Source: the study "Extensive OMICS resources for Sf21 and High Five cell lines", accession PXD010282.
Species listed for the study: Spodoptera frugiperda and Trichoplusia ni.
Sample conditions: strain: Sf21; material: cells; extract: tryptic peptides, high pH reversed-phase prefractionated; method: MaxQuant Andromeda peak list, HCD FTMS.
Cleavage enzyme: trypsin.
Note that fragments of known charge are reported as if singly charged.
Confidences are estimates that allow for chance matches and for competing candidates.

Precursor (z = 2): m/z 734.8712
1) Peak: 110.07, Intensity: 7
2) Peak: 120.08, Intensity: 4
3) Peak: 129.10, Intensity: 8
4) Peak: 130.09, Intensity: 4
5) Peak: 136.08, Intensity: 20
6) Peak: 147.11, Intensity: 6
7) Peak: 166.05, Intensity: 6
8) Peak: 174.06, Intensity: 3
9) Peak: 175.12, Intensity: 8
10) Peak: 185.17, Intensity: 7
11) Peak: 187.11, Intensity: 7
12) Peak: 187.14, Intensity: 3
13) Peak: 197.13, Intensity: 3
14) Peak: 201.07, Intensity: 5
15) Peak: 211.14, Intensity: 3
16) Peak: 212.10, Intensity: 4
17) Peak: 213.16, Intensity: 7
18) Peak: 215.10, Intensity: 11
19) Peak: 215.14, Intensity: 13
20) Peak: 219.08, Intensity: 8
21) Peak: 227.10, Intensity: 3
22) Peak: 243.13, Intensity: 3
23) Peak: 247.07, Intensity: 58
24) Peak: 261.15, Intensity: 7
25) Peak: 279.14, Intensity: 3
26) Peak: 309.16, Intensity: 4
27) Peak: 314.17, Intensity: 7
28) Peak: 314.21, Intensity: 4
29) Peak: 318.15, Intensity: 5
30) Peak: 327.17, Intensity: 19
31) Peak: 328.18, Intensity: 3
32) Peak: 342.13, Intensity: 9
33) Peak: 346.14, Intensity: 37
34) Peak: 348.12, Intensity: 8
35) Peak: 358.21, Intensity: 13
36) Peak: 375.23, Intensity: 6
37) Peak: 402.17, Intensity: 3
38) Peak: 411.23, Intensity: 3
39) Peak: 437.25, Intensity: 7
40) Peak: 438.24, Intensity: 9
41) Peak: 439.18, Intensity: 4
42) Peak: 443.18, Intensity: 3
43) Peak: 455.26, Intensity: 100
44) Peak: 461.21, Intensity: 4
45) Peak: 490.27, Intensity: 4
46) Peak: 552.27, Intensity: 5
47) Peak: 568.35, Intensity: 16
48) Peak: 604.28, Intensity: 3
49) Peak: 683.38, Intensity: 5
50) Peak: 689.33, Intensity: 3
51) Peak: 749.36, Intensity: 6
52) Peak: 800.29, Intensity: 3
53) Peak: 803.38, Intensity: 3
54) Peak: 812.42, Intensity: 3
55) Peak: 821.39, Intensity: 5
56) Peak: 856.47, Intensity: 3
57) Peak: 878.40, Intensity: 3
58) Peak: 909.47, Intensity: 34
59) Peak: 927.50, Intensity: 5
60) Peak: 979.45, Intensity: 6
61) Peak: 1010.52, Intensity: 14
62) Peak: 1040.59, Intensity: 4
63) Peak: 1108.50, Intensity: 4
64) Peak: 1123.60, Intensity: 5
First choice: MDVLTPEDLPPNK
Chance of being right: 99%
Formula: C64H105N15O22S
Intensity explained: 72%
Residues whose order the peaks leave open: M1-D2
Identified fragments:
- 455.26: y4
- 247.07: b2
- 346.14: b3
- 909.47: y8
- 568.35: y5
- 1010.52: y9
- 358.21: y3
- 215.14: int LT
- 215.10: int DV
- 438.24: y4-NH3
- 342.13: int PED
- 129.10: y1-H2O
- 219.08: a2
- 185.17: int VL-CO
- 261.15: y2
- 213.16: int VL
- 187.11: int DV-CO
- 437.25: y4-H2O
- 147.11: y1
- 1123.60: y10
- 318.15: a3
- 552.27: int PEDLP
- 683.38: y6
- 212.10: int PN
- 309.16: int PPN
- 314.21: int VLT
- 130.09: y1-NH3
- 211.14: int LP
- 328.18: int DVL
- 187.14: int LT-CO
- 227.10: int PE
- 812.42: y7
- 197.13: int LT-H2O